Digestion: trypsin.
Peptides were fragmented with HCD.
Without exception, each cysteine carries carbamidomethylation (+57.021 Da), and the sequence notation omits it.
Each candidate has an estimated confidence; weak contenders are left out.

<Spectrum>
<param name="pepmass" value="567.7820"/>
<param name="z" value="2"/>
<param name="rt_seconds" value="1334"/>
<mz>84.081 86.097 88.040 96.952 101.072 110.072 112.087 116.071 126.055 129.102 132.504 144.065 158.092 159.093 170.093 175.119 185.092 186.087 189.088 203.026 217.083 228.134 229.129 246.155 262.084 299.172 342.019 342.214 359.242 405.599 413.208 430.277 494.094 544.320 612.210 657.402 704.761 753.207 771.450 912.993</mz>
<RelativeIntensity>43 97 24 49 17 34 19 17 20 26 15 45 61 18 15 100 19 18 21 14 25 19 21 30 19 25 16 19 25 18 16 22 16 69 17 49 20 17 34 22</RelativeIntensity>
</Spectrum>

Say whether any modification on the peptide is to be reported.
Yes, specifically oxidation on M3.

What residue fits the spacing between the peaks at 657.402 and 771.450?
Difference 114.048, in line with asparagine (N) (residue mass 114.043).

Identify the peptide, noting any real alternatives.
* DTM[+15.9949]NINALAR (confidence 99%)

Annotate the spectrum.
L/I immonium 86.10 | a1 88.04 | R-NH3 immonium 112.09 | y1-NH3 158.09 | y1 175.12 | int NA 186.09 | a2 189.09 | b2 217.08 | int NI 228.13 | y2-NH3 229.13 | y2 246.16 | int M[+15.9949]N 262.08 | int INA 299.17 | y3-NH3 342.21 | y3 359.24 | y4 430.28 | y5 544.32 | y6 657.40 | y7 771.45

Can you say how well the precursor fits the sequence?
The theoretical m/z is 567.7822, which gives an error of -0.4 ppm.

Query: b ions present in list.
b2.

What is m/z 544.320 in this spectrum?
m/z 544.320, ion y5, the last 5 residues (NALAR), charge 1+.